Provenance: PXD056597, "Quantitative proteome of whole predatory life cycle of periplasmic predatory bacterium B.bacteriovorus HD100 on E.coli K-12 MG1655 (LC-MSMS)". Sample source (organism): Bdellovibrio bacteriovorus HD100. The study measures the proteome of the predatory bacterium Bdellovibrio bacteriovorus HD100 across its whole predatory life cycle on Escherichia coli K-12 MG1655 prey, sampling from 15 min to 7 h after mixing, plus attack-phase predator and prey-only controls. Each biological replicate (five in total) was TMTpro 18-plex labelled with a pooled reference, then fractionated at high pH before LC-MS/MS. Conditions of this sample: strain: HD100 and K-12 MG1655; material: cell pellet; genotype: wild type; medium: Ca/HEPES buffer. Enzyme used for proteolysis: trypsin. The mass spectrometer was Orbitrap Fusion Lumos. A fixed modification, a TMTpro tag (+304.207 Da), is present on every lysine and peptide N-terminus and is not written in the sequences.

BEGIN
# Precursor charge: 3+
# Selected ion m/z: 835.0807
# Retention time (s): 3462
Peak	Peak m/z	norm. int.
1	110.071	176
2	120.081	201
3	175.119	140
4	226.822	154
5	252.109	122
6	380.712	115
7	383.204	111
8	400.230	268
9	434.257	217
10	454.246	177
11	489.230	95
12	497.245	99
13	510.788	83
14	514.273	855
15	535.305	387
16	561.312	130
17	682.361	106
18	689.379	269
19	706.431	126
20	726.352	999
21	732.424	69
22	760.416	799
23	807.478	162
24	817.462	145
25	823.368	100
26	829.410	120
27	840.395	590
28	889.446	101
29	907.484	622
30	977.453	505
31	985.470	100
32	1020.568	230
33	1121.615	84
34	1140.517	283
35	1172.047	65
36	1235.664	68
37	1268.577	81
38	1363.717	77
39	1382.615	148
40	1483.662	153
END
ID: ETPGAFLTNQYHNPDNPQR
How sure: 99%
Lower-ranked matches: n/a
Modified residues: only the fixed ones
Formula: C103[13C]7H164N30[15N]2O35
Theoretical neutral mass: 2502.2212 Da
Error: -0.4 ppm
Intensity explained: 85%
Cleavages seen: 15 of 18
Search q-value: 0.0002
Taxon: Bdellovibrio bacteriovorus
Labelled peaks: 175.119 -> y1; 400.230 -> y3; 514.273 -> y4; 726.352 -> y6; 840.395 -> y7; 977.453 -> y8; 489.230 -> y8++; 1140.517 -> y9; 1268.577 -> y10; 1382.615 -> y11; 1483.662 -> y12; 434.257 -> b1; 535.305 -> b2; 689.379 -> b4; 760.416 -> b5; 907.484 -> b6; 1020.568 -> b7; 1121.615 -> b8; 1235.664 -> b9; 1363.717 -> b10; 889.446 -> b13++; 383.204 -> y3-NH3; 497.245 -> y4-NH3; 823.368 -> y7-NH3; 732.424 -> a5; 829.410 -> parent-NH3+++; 252.109 -> int(HN); 110.071 -> immonium H; 120.081 -> immonium F